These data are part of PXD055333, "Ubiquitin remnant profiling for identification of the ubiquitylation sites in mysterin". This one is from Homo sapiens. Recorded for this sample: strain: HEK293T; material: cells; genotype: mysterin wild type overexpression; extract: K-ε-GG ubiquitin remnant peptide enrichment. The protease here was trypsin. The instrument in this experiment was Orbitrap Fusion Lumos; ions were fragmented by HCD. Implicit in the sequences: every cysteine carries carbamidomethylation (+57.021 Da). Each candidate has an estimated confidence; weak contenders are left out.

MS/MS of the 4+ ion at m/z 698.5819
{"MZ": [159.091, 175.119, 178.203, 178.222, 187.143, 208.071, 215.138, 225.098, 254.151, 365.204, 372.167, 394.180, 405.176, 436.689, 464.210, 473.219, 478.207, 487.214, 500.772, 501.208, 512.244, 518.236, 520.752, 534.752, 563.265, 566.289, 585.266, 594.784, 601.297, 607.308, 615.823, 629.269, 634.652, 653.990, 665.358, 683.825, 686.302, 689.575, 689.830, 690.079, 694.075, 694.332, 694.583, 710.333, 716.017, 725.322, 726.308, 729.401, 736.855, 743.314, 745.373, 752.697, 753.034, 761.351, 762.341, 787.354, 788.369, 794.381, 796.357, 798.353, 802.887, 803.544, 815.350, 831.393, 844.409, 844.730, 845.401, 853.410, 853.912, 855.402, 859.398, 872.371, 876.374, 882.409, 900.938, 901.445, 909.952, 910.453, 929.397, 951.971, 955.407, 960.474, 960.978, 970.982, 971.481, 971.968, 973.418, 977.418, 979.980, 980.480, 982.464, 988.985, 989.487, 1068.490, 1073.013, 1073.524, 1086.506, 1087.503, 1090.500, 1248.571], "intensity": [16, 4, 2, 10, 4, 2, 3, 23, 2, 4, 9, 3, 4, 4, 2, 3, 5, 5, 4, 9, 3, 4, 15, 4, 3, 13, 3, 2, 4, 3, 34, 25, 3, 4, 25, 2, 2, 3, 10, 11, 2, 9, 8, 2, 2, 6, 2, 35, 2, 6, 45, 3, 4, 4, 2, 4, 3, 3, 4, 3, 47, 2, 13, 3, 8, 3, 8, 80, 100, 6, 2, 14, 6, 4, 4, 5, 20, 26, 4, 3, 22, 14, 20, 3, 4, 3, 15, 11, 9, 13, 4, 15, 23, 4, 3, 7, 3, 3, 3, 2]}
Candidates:
  SHFEQWGTLTDCVVMRDPNTK(gg)R: confident
Molecular formula: C118H183N37O38S2
Precursor mass error: +0.7 ppm
Matched intensity: 79%
Cleavages seen: 16 of 21
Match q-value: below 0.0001
Residues the ladder does not order: S1-H2, R16-D17, P18-K21
Labelled peaks:
853.912,y13^2 M+1
853.410,y13^2
802.887,y12^2
745.373,y11^2
729.401,y5
615.823,y9^2
910.453,y14^2 M+1
629.269,b5
665.358,y10^2
225.098,b2
989.487,y16^2 M+1
955.407,b8-H2O
909.952,y14^2
960.978,y15^2 M+1
159.091,imm. W
973.418,b8
988.985,y16^2
872.371,b7
960.474,y15^2
566.289,y8^2
980.480,y16-NH3^2
815.350,b6
694.332,prec-NH3^4
372.167,b3
979.980,y16-H2O^2
501.208,b4
844.409,y13-H2O^2
694.583,prec-NH3^4 M+1
901.445,y14-NH3^2
478.207,b8-H2O^2
487.214,b8^2
1068.490,b9-H2O
436.689,b7^2
405.176,FEQ internal
187.143,TL-CO internal
534.752,b9-H2O^2
365.204,y5^2
787.354,a6
500.772,y7^2
175.119,y1
1087.503,b9 M+1
1086.506,b9
951.971,y15-NH3^2
473.219,a4
607.308,y9-NH3^2
794.381,y12-NH3^2
215.138,TL internal
1073.013,y17-H2O^2
736.855,y11-NH3^2
694.075,prec-H2O^4